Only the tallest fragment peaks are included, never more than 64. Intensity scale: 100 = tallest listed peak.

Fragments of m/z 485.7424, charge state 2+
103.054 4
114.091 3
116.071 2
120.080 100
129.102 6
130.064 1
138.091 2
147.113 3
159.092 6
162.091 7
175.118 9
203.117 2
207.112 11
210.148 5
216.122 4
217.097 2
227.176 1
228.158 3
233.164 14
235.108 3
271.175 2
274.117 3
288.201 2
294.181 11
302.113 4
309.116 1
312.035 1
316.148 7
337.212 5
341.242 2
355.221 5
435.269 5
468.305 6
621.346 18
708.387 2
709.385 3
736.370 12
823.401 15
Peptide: FSDWFIR
Confidence in the match: secure
Molecular formula: C48H63N11O11; Monoisotopic mass: 969.4709 Da; Precursor mass error: -0.6 ppm; Matched intensity: 66%; Bond coverage: 6 of 6; Observed mass: 969.470 Da; Order not shown by the fragments: none
Fragment matches:
* 120.080 = immonium F
* 621.346 = y4
* 823.401 = y6
* 736.370 = y5
* 207.112 = a2
* 175.118 = y1
* 159.092 = immonium W
* 435.269 = y3
* 302.113 = internal DW
* 235.108 = b2
* 274.117 = internal DW-CO
* 217.097 = b2-H2O
* 271.175 = y2-NH3
* 288.201 = y2

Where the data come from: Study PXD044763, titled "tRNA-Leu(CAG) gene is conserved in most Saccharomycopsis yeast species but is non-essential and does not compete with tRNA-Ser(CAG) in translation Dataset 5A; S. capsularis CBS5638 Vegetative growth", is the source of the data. The specimen is from Saccharomycopsis capsularis. Conditions of this sample: strain: CBS5638; material: cells; time: 3 days (vegetative growth); medium: YPD agar. Digestion of the proteins employed trypsin. The mass spectrometer used for acquisition was Q Exactive. Charge deconvolution was applied to those fragments whose charge was readable.